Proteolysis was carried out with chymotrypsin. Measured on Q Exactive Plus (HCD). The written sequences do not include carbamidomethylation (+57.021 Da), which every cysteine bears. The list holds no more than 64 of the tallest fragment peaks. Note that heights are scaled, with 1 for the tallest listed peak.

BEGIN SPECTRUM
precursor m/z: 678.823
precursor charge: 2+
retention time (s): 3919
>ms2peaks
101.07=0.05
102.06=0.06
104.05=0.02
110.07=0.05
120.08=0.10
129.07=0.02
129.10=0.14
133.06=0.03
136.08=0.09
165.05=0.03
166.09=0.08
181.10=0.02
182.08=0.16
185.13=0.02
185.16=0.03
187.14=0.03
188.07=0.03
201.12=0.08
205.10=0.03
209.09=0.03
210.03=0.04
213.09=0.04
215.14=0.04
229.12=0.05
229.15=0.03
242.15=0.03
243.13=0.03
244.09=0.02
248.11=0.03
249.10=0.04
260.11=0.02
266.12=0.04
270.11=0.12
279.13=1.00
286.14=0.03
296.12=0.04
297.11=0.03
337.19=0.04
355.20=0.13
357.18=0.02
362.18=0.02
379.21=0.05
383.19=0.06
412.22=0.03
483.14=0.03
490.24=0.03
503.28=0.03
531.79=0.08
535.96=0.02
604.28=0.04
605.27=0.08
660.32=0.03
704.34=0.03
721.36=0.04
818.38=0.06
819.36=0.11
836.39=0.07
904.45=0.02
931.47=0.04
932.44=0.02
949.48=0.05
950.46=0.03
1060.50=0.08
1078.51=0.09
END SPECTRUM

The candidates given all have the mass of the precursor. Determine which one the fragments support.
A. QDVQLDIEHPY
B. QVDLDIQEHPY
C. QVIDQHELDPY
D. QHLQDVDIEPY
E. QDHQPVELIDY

Answer D: QHLQDVDIEPY. Series b and y, matched ions: 4 for A, 3 for B, 4 for C, 8 for D and 3 for E.

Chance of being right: 99%
Ion assignments: 279.13: y_2 | 182.08: y_1 | 819.36: b_7-NH3 | 136.08: Imm-Y | 1078.51: b_9 | 1060.50: b_9-H2O | 201.12: int(DI-CO) | 605.27: b_5-NH3 | 836.39: b_7 | 818.38: b_7-H2O | 102.06: Imm-E | 110.07: Imm-H | 379.21: b_3 | 101.07: a_1 | 949.48: b_8 | 229.12: int(DI) | 249.10: b_2-NH3 | 215.14: int(IE-CO) | 721.36: b_6 | 604.28: b_5-H2O | 266.12: b_2 | 931.47: b_8-H2O | 704.34: b_6-NH3 | 243.13: int(IE) | 248.11: b_2-H2O | 490.24: b_4-NH3 | 242.15: int(LQ) | 932.44: b_8-NH3 | 357.18: int(LQD) | 244.09: int(QD) | 362.18: b_3-NH3